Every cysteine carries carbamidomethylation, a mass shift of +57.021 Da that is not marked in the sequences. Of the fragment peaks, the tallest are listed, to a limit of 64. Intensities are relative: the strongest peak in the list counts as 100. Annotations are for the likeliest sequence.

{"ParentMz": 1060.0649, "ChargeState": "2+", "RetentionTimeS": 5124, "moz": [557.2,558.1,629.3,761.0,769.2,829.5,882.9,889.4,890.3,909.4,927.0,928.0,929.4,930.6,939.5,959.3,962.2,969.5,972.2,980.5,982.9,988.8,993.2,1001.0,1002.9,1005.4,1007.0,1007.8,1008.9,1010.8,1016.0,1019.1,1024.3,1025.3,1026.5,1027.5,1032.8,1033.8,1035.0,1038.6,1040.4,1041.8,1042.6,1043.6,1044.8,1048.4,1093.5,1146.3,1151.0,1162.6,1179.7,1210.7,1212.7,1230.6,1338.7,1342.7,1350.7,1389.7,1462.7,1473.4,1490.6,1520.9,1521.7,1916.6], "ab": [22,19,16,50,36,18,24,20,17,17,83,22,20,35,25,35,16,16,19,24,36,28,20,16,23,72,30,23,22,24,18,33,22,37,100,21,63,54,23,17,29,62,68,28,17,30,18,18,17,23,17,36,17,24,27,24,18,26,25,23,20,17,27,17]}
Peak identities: y7 at 769.2 | y9 +GL at 939.5 | y10 +S at 1026.5 | y12 +AI at 1210.7 | y13 +Q at 1338.7 | b9 at 909.4 | b10 +A at 980.5 | b11 +I at 1093.5 | b14 +SGL at 1350.7 | b12-H2O at 1162.6 | b15-H2O at 1389.7 | y10 iso1 at 1027.5
Matches:
  APLVVSTLQAISGLGDSSFEK | 0.90
Mods: none; Cleavages seen: 6 of 20; Precursor neutral mass: 2118.115 Da; Residues whose order the peaks leave open: A1-L8, G13-L14, G15-K21

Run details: Proteins were digested with trypsin. The fragmentation method was CID. Low-resolution MS/MS; allow 0.5 m/z on fragment masses.